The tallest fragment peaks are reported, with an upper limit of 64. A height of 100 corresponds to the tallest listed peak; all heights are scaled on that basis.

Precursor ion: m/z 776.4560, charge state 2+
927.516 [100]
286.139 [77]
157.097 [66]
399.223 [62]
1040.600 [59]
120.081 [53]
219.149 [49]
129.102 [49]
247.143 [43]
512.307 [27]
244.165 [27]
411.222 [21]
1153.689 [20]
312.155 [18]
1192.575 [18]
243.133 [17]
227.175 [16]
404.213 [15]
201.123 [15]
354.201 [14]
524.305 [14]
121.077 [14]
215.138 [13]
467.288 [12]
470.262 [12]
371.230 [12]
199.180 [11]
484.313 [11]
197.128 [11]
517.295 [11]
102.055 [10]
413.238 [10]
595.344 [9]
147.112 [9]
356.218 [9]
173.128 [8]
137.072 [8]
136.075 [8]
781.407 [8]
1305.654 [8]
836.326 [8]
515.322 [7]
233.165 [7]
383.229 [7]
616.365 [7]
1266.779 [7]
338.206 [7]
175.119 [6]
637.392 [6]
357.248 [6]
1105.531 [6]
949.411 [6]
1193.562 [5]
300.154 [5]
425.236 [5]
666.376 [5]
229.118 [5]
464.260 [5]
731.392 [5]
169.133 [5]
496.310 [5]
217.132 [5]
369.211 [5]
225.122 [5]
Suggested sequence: GVELILPVDVIAADK
How sure: 0.99
Mods: none
Calculated mass: 1550.8920 Da
Bonds covered: 10 of 14
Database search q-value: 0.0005
Residues whose order the peaks leave open: G1-V2, P7-V8, A12-D14
Ions assigned:
y9: 927.52
b3: 286.14
b2: 157.10
b4: 399.22
y10: 1040.60
a2: 129.10
b5: 512.31
int PVDV: 411.22
y11: 1153.69
int PVD: 312.16
int EL: 243.13
int LI: 227.18
y4: 404.21
int VE-CO: 201.12
int PVDVI: 524.31
int EL-CO: 215.14
a4: 371.23
int LI-CO: 199.18
a5: 484.31
int PV: 197.13
y5: 517.30
imm E: 102.06
int PVDVIA: 595.34
y1: 147.11
int ELI: 356.22
y6: 616.37
int ELI-H2O: 338.21
int LPVD: 425.24
int VE: 229.12
y9++: 464.26
y7: 731.39
int PV-CO: 169.13
int EL-H2O: 225.12

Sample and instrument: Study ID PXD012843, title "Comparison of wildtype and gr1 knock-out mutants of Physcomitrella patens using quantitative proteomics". The sample was prepared from Physcomitrium patens. Sample conditions: material: protonema; treatment: high light; time: 1 h; mixed genotypes: wild type background (plastid roGFP2 sensor line) and gr1 knockout. Proteins were cut into peptides with trypsin. Mass spectrometer: Q Exactive. Fragmentation method: HCD.